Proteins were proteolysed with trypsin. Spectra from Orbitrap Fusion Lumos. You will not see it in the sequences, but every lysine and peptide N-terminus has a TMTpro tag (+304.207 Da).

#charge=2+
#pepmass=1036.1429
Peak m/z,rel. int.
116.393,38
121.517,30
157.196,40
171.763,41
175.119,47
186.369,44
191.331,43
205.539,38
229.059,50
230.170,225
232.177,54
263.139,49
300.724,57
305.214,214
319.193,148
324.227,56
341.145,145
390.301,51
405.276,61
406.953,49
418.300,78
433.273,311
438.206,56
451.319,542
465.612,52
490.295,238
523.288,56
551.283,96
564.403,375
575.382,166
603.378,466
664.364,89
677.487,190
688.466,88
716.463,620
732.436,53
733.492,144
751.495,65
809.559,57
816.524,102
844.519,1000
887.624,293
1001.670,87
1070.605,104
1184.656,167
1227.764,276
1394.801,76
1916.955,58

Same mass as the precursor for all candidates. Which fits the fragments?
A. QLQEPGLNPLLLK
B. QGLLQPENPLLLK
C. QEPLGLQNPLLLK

The answer is QGLLQPENPLLLK, option B. Compare the matched b and y ions: 9 for A, 14 for B and 9 for C.

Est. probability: 99%
What each peak is: b5 (844.519), b4 (716.463), y1 (451.319), b3 (603.378), y2 (564.403), b1 (433.273), y5 (887.624), y8 (1227.764), b2 (490.295), cleaved tag (305.214), y3 (677.487), b8 (1184.656), a3 (575.382), internal PEN (341.145), b7 (1070.605), a5 (816.524), internal PENPL (551.283), internal PENPLL (664.364), a4 (688.466), y6 (1001.670), b10 (1394.801), a1 (405.276), internal PLL (324.227)